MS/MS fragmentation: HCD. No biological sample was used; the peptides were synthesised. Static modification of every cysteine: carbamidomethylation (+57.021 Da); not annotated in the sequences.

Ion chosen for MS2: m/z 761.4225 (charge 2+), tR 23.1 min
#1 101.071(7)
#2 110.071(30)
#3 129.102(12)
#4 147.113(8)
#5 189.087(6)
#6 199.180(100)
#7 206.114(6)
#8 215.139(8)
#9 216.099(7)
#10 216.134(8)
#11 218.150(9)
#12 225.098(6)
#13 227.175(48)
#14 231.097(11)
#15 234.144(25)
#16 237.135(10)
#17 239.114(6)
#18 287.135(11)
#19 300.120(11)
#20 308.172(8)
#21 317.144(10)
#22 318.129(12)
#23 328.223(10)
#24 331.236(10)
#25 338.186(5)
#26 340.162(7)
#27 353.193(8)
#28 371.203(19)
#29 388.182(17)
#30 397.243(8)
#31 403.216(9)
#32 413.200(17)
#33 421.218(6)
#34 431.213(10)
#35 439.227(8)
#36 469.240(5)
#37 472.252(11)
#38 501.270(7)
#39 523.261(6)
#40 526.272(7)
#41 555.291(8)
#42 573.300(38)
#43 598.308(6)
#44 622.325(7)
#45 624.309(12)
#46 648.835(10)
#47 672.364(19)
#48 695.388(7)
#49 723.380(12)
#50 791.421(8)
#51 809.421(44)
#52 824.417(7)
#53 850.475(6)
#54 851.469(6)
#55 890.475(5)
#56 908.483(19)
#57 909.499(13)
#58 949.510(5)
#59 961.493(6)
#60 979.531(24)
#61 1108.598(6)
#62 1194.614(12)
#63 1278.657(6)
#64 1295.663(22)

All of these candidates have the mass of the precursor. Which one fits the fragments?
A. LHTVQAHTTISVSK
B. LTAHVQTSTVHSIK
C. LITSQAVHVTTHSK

C - LITSQAVHVTTHSK. Matched b and y ions stand at 2 for A, 2 for B and 14 for C.

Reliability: near certain, 99%
Annotated peaks: {"101.071": "imm(Q)", "110.071": "imm(H)", "129.102": "y1-H2O", "147.113": "y1", "189.087": "TS internal", "199.180": "a2", "215.139": "IT internal", "216.099": "SQ internal", "216.134": "y2-H2O", "225.098": "HS internal", "227.175": "b2", "234.144": "y2", "237.135": "VH internal", "239.114": "TH internal", "287.135": "SQA internal", "308.172": "AVH internal", "317.144": "TSQ internal", "328.223": "b3", "340.162": "TTH internal", "353.193": "y3-H2O", "371.203": "y3", "388.182": "TSQA internal", "397.243": "b4-H2O", "439.227": "HVTT internal", "472.252": "y4", "555.291": "y5-H2O", "573.300": "y5", "672.364": "y6", "791.421": "y7-H2O", "809.421": "y7", "850.475": "b8", "890.475": "y8-H2O", "908.483": "y8", "979.531": "y9", "1194.614": "y11", "1278.657": "y12-NH3", "1295.663": "y12"}